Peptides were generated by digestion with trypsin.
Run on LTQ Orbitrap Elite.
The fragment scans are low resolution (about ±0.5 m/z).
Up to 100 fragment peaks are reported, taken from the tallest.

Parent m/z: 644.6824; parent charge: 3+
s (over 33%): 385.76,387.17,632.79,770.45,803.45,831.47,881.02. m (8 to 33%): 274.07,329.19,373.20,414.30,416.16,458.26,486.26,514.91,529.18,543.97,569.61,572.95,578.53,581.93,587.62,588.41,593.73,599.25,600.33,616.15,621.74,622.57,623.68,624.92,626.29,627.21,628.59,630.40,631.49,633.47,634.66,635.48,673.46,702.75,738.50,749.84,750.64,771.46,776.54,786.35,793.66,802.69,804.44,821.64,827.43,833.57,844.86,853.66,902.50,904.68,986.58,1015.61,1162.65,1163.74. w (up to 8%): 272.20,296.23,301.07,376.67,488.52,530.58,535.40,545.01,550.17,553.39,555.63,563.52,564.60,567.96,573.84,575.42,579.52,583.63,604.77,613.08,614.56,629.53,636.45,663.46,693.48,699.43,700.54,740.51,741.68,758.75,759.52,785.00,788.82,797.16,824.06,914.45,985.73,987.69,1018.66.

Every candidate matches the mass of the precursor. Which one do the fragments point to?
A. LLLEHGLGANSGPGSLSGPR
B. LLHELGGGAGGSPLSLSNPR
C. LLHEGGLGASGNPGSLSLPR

Candidate A. b and y ions with a match: 29 for A, 12 for B and 8 for C.

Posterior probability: 0.99
Labelled peaks:
- 272.20: y2
- 329.19: y3
- 416.16: y4
- 529.18: y5
- 616.15: y6
- 673.46: y7
- 770.45: y8
- 385.76: y8^2+
- 827.43: y9
- 414.30: y9^2+
- 914.45: y10
- 514.91: y11^2+
- 550.17: y12^2+
- 635.48: y14^2+
- 853.66: y18^2+
- 663.46: b6
- 776.54: b7
- 833.57: b8
- 1018.66: b10
- 553.39: b11^2+
- 1162.65: b12
- 581.93: b12^2+
- 630.40: b13^2+
- 802.69: b17^2+
- 599.25: y6-NH3
- 771.46: y8 iso1
- 1163.74: b12 iso1